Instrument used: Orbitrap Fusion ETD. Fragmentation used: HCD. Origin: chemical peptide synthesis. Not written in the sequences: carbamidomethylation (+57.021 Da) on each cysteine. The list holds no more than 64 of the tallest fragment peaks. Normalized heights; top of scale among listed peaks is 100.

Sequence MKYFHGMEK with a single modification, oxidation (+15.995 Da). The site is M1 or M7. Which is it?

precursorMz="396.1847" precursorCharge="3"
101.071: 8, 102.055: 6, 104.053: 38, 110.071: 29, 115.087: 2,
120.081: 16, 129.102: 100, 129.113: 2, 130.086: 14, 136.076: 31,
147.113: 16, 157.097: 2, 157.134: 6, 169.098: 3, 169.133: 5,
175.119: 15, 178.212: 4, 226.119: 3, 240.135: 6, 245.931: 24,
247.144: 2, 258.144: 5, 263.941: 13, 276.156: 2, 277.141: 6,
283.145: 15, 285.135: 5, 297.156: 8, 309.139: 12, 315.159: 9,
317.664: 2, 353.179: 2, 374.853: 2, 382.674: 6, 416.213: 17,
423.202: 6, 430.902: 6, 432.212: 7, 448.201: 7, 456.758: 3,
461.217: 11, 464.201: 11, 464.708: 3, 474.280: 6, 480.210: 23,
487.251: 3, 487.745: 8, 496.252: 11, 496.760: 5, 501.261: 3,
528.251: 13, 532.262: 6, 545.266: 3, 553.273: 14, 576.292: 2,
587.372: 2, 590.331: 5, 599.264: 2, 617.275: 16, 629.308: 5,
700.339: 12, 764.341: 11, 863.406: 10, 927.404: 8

The residue carrying it is M7: MKYFHGM(+15.99)EK. Putting the modification on M7 matches y4 at 480.210, y8++ at 528.251 and y5 at 617.275; putting it on M1 does not.

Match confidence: 99%
Ion assignments: imm. E 102.06, imm. M 104.05, imm. H 110.07, imm. F 120.08, y1-H2O 129.10, y1-NH3 130.09, imm. Y 136.08, y1 147.11, y2-H2O 258.14, y2 276.16, y5-CH4SO++ 277.14, y5++ 309.14, precursor-CH4SO+++ 374.85, b6++ 382.67, y4-CH4SO 416.21, b3 423.20, y7-CH4SO++ 432.21, YFH internal 448.20, y7++ 464.20, y7++ isotope 464.71, y4 480.21, y8-CH4SO++ 496.25, y8-CH4SO++ isotope 496.76, y8++ 528.25, y5-CH4SO 553.27, KYFH internal 576.29, y5-H2O 599.26, y5 617.28, y6-CH4SO 700.34, b6 764.34, y7-CH4SO 863.41, y7 927.40